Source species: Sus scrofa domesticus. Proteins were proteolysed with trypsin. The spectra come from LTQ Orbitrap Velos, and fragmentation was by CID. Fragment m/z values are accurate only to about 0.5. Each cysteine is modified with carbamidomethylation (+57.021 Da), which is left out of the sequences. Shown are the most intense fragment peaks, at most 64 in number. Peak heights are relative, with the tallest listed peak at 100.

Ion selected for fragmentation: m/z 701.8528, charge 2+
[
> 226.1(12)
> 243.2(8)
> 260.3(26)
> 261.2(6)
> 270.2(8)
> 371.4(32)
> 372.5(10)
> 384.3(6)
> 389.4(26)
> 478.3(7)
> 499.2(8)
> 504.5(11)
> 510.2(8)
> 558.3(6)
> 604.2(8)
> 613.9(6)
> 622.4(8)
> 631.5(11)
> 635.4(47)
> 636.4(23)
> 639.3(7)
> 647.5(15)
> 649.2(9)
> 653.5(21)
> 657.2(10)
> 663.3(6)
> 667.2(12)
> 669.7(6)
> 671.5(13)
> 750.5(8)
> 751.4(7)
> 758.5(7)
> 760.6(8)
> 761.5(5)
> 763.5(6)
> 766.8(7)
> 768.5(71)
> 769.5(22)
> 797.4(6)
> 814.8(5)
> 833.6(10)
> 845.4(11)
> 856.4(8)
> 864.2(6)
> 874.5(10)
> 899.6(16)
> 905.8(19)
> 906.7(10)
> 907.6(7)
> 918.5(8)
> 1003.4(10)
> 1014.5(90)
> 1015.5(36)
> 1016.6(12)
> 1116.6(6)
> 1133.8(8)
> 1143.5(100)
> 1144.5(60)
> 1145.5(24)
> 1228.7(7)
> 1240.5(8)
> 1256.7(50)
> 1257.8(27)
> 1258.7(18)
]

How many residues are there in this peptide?
Its length is 11 residues.

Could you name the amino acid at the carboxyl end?
Lysine (K)

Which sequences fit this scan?
[+42.0106]-VQNIRDMDELK
Confidence: 99%

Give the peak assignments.
ion	m/z
y2-17	243.2
y2	260.3
b2	270.2
y3-18	371.4
y3-18 13C	372.5
b3	384.3
y3	389.4
y4	504.5
y9-18(2+)	558.3
y10(2+)	631.5
y5	635.4
y5 13C	636.4
b5	653.5
b6	768.5
b6 13C	769.5
b7	899.6
b8	1014.5
b8 13C	1015.5
y9-17	1116.6
y9	1133.8
b9	1143.5
b9 13C	1144.5
a10	1228.7
b10	1256.7
b10 13C	1257.8

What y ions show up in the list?
y2, y3, y4, y5, y9 and y10.